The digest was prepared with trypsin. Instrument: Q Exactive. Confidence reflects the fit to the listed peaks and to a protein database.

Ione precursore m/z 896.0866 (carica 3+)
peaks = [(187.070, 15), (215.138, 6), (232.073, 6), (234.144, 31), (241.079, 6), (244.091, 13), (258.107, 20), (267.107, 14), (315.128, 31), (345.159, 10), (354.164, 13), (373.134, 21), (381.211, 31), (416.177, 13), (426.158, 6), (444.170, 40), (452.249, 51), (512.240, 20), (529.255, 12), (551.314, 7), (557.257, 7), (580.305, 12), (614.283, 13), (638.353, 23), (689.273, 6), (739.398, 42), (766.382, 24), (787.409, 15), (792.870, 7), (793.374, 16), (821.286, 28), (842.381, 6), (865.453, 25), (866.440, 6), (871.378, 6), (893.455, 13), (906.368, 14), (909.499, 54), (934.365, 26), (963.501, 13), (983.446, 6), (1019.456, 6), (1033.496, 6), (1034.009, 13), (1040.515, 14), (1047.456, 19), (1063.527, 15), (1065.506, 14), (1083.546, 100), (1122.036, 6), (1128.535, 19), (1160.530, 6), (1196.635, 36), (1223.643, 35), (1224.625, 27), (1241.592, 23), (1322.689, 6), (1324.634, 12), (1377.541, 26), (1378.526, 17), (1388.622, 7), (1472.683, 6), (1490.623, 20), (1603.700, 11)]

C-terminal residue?
Residue: lysine (K).

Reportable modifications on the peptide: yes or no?
The answer is yes: oxidation on M7 and propionamide on C15.

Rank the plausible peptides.
ADQEIGM(ox)YSHDNIIC(pam)GITSVAFSK
Match probability: 90%

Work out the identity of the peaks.
y2 +SK: 234.144
y3 +F: 381.211
y4 +A: 452.249
y5 +V: 551.314
y6 +S: 638.353
y7 +T: 739.398
y9 +GI: 909.499
y10 +C(pam): 1083.546
y11 +I: 1196.635
y19++: 1065.506
y20++ +I: 1122.036
b2 +AD: 187.070
b3 +Q: 315.128
b4 +E: 444.170
b5 +I: 557.257
b6 +G: 614.283
b12: 1377.541
b12++: 689.273
b13 +I: 1490.623
b14 +I: 1603.700
y19-CH4SO++: 1033.496
y22-H2O++: 1241.592
b4-H2O: 426.158
b8-H2O: 906.368
a4: 416.177
internal IT: 215.138
internal C(pam)G: 232.073
internal DQ: 244.091
internal QE: 258.107
internal IC(pam)G: 345.159
internal DQE: 373.134

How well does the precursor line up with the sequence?
Computed m/z 896.0878, giving -1.3 ppm error.

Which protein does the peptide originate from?
Guanine nucleotide-binding protein subunit beta (MEDL_43273, A0A8S3TNI9), residues 270 to 293.

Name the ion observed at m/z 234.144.
At m/z 234.144: y2, corresponding to the last 2 residues (SK), charge 1+.

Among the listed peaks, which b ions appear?
b2, b3, b4, b5, b6, b12, b13 and b14.